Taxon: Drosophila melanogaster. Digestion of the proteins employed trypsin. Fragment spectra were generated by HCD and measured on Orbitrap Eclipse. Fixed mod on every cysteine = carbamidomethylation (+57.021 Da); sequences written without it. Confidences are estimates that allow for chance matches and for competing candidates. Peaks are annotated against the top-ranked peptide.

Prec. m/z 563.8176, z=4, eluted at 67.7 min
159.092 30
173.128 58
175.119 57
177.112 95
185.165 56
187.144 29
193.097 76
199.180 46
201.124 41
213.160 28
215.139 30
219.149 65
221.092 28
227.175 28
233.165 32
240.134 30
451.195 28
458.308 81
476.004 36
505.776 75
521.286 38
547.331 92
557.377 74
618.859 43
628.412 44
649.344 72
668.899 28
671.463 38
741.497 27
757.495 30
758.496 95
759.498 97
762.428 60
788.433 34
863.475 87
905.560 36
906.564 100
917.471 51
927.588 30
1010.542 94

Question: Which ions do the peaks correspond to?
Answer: 175.119 = y1, 521.286 = y4, 649.344 = y5, 762.428 = y6, 863.475 = y7, 1010.542 = y8, 505.776 = y8++, 618.859 = y10++, 788.433 = b7, 917.471 = b8, 219.149 = a2

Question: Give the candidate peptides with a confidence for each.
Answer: FVEKGNLEVLLFTLQSKMR
Probability: 99%

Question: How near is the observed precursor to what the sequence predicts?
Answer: The calculated m/z equals 563.8172; accordingly, the error equals +0.6 ppm.

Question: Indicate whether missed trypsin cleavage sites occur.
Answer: 2 in total, after K4 and K17.